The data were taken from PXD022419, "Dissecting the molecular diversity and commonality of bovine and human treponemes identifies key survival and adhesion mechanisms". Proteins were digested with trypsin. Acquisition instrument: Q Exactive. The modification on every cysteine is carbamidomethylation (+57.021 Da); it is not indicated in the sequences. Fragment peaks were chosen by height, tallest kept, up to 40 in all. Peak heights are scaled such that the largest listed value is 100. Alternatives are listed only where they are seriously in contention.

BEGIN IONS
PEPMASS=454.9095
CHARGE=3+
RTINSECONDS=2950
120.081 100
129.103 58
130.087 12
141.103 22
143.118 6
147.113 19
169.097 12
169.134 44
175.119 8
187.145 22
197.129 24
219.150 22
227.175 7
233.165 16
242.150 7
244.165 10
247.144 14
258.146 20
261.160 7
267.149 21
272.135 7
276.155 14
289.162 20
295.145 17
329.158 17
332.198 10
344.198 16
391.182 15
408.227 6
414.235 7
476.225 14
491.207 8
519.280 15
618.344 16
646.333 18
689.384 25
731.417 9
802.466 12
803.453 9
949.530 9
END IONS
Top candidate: RGDFIGLISDNR (90%)
PTMs: none; Formula: C58H95N19O19; Monoisotopic mass: 1361.7052 Da; Precursor mass error: +1.1 ppm; Backbone bonds with an ion: 5 of 11; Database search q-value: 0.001; Stretches of unproven order: R1-D3, I5-G6, L7-D10
Fragment matches: y1 = 175.119, y2 = 289.162, b3 = 329.158, b4 = 476.225, b6 = 646.333, y2-NH3 = 272.135, imm(F) = 120.081
Probably co-isolated: APVFFIAVKDEK/3 at m/z 455.26, with y1 = 147.113, b2 = 169.097, y2 = 276.155, y3 = 391.182, y4 = 519.280, y5 = 618.344, y6 = 689.384, y7 = 802.466